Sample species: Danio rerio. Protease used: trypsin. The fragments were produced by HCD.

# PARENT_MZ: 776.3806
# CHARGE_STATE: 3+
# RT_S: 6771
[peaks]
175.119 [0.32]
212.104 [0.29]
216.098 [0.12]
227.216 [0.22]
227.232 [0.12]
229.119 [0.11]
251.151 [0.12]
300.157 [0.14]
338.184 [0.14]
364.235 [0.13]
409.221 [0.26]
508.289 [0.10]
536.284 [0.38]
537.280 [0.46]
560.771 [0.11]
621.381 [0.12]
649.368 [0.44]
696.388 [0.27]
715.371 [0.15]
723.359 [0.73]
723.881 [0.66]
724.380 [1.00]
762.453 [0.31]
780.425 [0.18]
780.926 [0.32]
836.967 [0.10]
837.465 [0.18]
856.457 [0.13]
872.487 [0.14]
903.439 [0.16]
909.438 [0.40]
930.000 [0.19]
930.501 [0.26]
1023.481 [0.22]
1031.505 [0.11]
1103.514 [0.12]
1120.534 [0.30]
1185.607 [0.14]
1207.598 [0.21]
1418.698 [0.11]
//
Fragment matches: {"175.119": "y(1)", "212.104": "PN internal", "216.098": "SQ internal", "229.119": "DI internal", "251.151": "LH internal", "338.184": "y(2)", "364.235": "ILH internal", "409.221": "y(3)", "508.289": "a(5)", "536.284": "b(5)", "537.280": "y(4)", "560.771": "y(8)^2+", "649.368": "b(6)", "723.359": "y(5)", "762.453": "b(7)", "909.438": "y(6)", "1023.481": "y(7)", "1103.514": "y(8)-17", "1120.534": "y(8)", "1207.598": "b(11)", "1418.698": "b(13)"}
Interpretation: GDILHIISQDDPNWWQAYR
Assignment confidence: 99%
PTMs: none | Theoretical neutral mass: 2326.1131 Da | Precursor mass error: +3.0 ppm | Cleavages seen: 11 of 18 | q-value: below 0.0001 | Protein: Protein PALS1 (pals1a, Q8JHF4) | Residues: 378-396 | Taxon: Danio rerio | Observed mass: 2326.120 Da | Order not shown by the fragments: G1-H5, S8-D11